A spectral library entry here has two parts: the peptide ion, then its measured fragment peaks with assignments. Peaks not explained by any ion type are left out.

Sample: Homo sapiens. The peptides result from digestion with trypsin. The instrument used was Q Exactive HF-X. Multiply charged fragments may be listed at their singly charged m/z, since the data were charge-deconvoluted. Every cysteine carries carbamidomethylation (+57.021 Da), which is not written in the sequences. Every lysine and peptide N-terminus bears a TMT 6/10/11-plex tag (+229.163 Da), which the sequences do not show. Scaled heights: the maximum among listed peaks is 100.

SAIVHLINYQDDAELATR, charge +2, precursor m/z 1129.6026
110.0712 9 H immonium
158.0924 3 y1-NH3+
175.1189 20 y1+
223.1554 5 int HL-CO
230.1700 18 tag ion
237.1346 4 int VH
251.1503 9 int HL
259.1400 4 y2-NH3+
276.1666 5 y2+
289.2069 5 a1+
317.2017 19 b1+
330.1772 4 y3-NH3+
347.2035 7 y3+
350.2184 8 int IVH
360.2440 15 a2+
388.2392 67 b2+
460.2876 24 y4+
473.3289 24 a3+
501.3239 100 b3+
572.3978 10 a4+
589.3299 3 y5+
600.3926 93 b4+
660.3674 66 y6+
709.4564 15 a5+
737.4517 61 b5+
758.3684 2 y7-NH3+
775.3947 39 y7+
822.5402 6 a6+
850.5358 36 b6+
890.4213 4 y8+
963.6200 16 b7+
1018.4801 7 y9+
1077.6635 14 b8+
1181.5422 12 y10+
1240.7257 6 b9+
1278.5614 6 y11-NH3+
1295.5856 31 y11+
1368.7826 3 b10+
1408.6692 42 y12+
1483.8123 6 b11+
1521.7534 34 y13+
1598.8372 14 b12+
1641.7896 6 y14-NH3+
1658.8129 47 y14+
1669.8774 5 b13+
1757.8813 21 y15+
1781.8885 3 b14-NH3+
1798.9187 9 b14+
1870.9624 4 y16+
1941.9996 3 y17+
2258.1987 86 precursor+
Certainty: firm, 99%

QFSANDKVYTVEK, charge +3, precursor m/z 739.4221
230.1703 100 tag ion
330.2342 9 a1+
358.2286 29 b1+
376.2758 33 y1+
505.2965 6 b2+
505.3210 7 y2+
604.3865 7 y3+
705.4362 5 y4+
868.4973 23 y5+
892.4380 31 b6+
921.5002 6 y12-NH3++
1249.6974 32 b7+
1324.8263 64 y7+
1348.7657 17 b8+
1511.8274 18 b9+
Certainty: firm, 99%

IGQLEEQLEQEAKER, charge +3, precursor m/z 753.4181
101.0709 9 Q immonium
102.0548 6 E immonium
175.1189 20 y1+
230.1701 42 tag ion
315.2590 7 a1+
343.2538 8 b1+
528.3339 9 b3+
641.4183 8 b4+
732.4561 8 y4+
770.4603 7 b5+
899.5025 6 b6+
989.5557 9 y6+
1027.5614 5 b7+
1118.6007 6 y7+
1231.6803 6 y8+
1359.7396 5 y9+
1488.7820 4 y10+
1915.9929 12 y14+
2258.2349 100 precursor+
Certainty: firm, 99%

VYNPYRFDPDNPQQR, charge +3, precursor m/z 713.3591
136.0756 11 Y immonium
175.1189 14 y1+
230.1700 80 tag ion
301.2430 12 a1+
329.2381 21 b1+
492.3018 6 b2+
528.2888 7 y4+
854.4108 43 y7+
1022.5627 5 b6+
1284.6571 100 b8+
1496.7401 15 b10+
1610.7775 13 b11+
2138.0630 27 precursor+
Certainty: firm, 99%